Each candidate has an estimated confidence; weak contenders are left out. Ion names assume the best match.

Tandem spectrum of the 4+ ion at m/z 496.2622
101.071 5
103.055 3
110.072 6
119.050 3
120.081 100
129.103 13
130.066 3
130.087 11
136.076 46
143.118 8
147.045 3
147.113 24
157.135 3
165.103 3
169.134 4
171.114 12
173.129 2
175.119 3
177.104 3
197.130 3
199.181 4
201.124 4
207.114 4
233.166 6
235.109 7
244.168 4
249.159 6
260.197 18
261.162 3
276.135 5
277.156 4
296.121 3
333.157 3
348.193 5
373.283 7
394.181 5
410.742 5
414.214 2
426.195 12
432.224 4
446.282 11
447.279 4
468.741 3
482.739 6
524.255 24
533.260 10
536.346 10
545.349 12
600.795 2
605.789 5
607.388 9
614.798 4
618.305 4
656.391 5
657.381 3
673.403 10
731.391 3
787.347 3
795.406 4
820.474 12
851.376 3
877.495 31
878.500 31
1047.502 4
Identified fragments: y1 +K at 147.11, y2 +I at 260.20, y3 +L at 373.28, y4 +Y at 536.35, y5 +A at 607.39, b2 +FI at 261.16, b7 at 851.38, b7 2+ at 426.20, b8 2+ +L at 482.74, b9 2+ +T at 533.26, b10 2+ +Y at 614.80, y1-H2O at 129.10, y1-NH3 at 130.09, b9-H2O at 1047.50, b9-H2O 2+ at 524.26, b10-H2O 2+ at 605.79, a2 at 233.17, internal AY-CO at 207.11, internal AY at 235.11, internal YL-CO at 249.16, internal YL at 277.16, internal AYL at 348.19, imm(H) at 110.07, imm(F) at 120.08, imm(Y) at 136.08
Best hit: FIHNSHDLTYFAYLIK [very strong, 99%]
Modifications: none
Calculated mass: 1981.0098 Da
Matched intensity: 60%
Bond coverage: 10 of 15
Order not fixed by the main ion series: F1-I2, H3-D7
Probably co-isolated: LGFQVWLK [z=2] - b2 at 171.11, y4 at 545.35, y5 at 673.40, b6 at 731.39, y6 at 820.47, y7 at 877.50

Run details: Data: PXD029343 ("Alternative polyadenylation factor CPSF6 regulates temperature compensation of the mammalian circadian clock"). Organism: Homo sapiens. The sample: strain: U-2 OS; material: cells. Digestion: trypsin. Mass spectrometer: Q Exactive HF. Fragmentation method: HCD.